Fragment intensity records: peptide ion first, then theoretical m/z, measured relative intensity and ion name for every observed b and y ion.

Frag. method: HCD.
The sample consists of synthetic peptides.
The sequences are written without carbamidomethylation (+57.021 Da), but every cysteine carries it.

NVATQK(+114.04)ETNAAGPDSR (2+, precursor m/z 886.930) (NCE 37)
175.119;70 y1
214.119;470 b2
262.151;999 y2
285.156;230 b3
386.203;70 b4
474.231;110 y4
531.252;529 y5
602.289;360 y6
673.326;250 y7
787.369;270 y8
888.417;539 y9
1017.460;809 y10
1259.597;360 y11
1488.704;150 y13
1559.741;150 y14

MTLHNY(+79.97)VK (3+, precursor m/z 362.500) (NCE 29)
147.113;180 y1
233.095;10 b2
246.181;80 y2
370.660;999 y5^2
427.202;200 y6^2
477.726;110 y7^2
489.211;170 y3
603.254;529 y4
740.313;350 y5
853.397;20 y6

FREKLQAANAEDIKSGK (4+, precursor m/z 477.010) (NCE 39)
147.113;230 y1
204.134;270 y2
210.134;30 y4^2
266.676;230 y5^2
281.161;20 b4^2
291.166;999 y3
304.177;100 b2
324.190;40 y6^2
337.703;100 b5^2
401.732;60 b6^2
419.261;719 y4
424.230;40 y8^2
433.219;170 b3
437.251;160 b7^2
472.769;140 b8^2
516.770;10 y10^2
529.791;210 b9^2
532.345;200 y5
561.314;280 b4
565.309;140 b10^2
629.831;20 b11^2
647.372;240 y6
674.398;80 b5
687.344;60 b12^2
776.415;80 y7
802.457;110 b6
847.452;50 y8
873.494;70 b7
944.531;70 b8
961.495;20 y9
1058.574;20 b9
1373.681;20 b12

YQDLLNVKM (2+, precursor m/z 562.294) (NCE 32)
150.058;110 y1
278.153;689 y2
292.129;500 b2
377.222;180 y3
407.156;440 b3
480.763;40 y8^2
491.265;310 y4
520.240;80 b4
604.349;310 y5
633.324;50 b5
717.433;190 y6
747.367;50 b6
832.460;999 y7
846.436;70 b7
960.518;200 y8

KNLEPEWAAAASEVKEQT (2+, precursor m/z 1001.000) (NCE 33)
120.066;51 y1
243.145;322 b2
248.124;152 y2
356.229;271 b3
377.167;68 y3
485.272;965 b4
505.262;999 y4
520.264;254 b9^2
555.783;254 b10^2
591.301;102 b11^2
604.330;305 y5
634.817;51 b12^2
711.367;186 b6
733.373;68 y6
820.405;220 y7
877.441;322 b16^2
891.442;169 y8
897.446;203 b7
941.471;169 b17^2
962.479;136 y9
968.484;305 b8
1033.516;152 y10
1039.521;203 b9
1104.553;136 y11
1110.558;186 b10
1181.595;203 b11
1268.627;68 b12
1397.670;271 b13
1496.738;102 b14
1516.728;152 y14

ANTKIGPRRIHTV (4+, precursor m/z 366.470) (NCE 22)
118.086;60 y1
186.087;100 b2
219.134;80 y2
287.135;10 b3
350.217;30 y9^3
392.916;70 y10^3
415.583;370 b11^3
426.598;899 y11^3
439.770;10 y7^2
449.265;310 b12^3
464.613;999 y12^3
468.280;400 y8^2
469.277;30 y4
524.822;529 y9^2
588.870;270 y10^2
639.394;260 y11^2

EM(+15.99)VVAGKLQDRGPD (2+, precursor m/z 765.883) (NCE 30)
231.098;210 y2
277.085;609 b2
288.119;60 y3
376.154;519 b3
444.220;220 y4
475.222;190 b4
493.257;60 y9^2
528.775;170 y10^2
559.247;130 y5
578.309;180 y11^2
622.327;50 b11^2
627.844;190 y12^2
687.306;230 y6
699.364;60 b13^2
701.361;130 y13^2
800.390;490 y7
844.460;40 b8
928.485;190 y8
985.506;919 y9
1056.543;999 y10
1155.612;480 y11
1254.680;230 y12

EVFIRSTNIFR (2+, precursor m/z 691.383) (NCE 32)
175.119;999 y1
229.118;470 b2
322.187;132 y2
376.187;349 b3
435.271;48 y3
447.251;60 y7^2
474.251;36 b8^2
489.271;24 b4
503.793;72 y8^2
530.793;24 b9^2
549.314;84 y4
577.327;144 y9^2
626.862;891 y10^2
645.372;144 b5
650.362;193 y5
732.404;36 b6
737.394;698 y6
833.452;72 b7
893.495;36 y7
947.495;409 b8
1060.579;301 b9
1207.647;289 b10

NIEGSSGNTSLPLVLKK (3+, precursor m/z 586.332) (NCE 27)
147.113;61 y1
228.134;323 b2
275.208;50 y2
349.252;71 y6^2
357.177;101 b3
388.292;71 y3
487.360;20 y4
499.834;10 y9^2
556.856;20 y10^2
585.366;50 y11^2
628.882;91 y12^2
672.398;91 y13^2
697.497;323 y6
700.909;494 y14^2
765.430;999 y15^2
810.581;50 y7
821.972;10 y16^2
897.613;81 y8
998.661;50 y9
1112.704;20 y10
1169.725;30 y11